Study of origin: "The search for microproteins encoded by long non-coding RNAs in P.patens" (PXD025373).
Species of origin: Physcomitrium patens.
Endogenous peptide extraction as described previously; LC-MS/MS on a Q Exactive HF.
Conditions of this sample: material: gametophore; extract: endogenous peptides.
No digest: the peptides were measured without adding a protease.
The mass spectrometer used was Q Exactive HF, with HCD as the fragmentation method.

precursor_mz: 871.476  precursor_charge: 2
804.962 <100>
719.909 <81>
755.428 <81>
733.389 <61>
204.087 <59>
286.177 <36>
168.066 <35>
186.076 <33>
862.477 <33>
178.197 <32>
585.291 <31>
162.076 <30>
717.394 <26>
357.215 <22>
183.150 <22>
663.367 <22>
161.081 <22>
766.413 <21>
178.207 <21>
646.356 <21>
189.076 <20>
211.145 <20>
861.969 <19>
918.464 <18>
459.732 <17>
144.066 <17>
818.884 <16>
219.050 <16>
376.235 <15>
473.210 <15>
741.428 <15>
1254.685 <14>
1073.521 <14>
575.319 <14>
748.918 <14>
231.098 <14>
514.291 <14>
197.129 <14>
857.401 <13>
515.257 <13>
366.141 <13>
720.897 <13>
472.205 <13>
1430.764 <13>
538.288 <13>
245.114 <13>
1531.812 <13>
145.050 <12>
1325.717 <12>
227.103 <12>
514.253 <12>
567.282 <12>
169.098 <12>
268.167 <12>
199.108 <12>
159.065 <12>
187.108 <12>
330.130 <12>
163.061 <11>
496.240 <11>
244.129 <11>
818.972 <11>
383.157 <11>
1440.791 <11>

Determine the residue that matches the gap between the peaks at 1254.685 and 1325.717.
Between the peaks lies a gap of 71.032, matching alanine (A), for which the residue mass is 71.037.

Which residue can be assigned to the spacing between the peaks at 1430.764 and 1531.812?
Observed difference: 101.048. Matching residue: threonine (T). Residue mass: 101.048.

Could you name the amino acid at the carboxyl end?
Aspartate (D).

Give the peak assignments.
1430.76 = y14 | 1531.81 = y15 | 766.41 = y15^2+ | 211.15 = b2 | 857.40 = b9 | 1254.69 = b12 | 1325.72 = b13 | 663.37 = b13^2+ | 719.91 = b14^2+ | 755.43 = b15^2+ | 804.96 = b16^2+ | 183.15 = a2 | 862.48 = parent-18^2+

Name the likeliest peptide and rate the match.
1) PLTGTQGSDRKIAIAVD - 0.99

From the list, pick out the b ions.
b2, b9, b12, b13, b14, b15 and b16.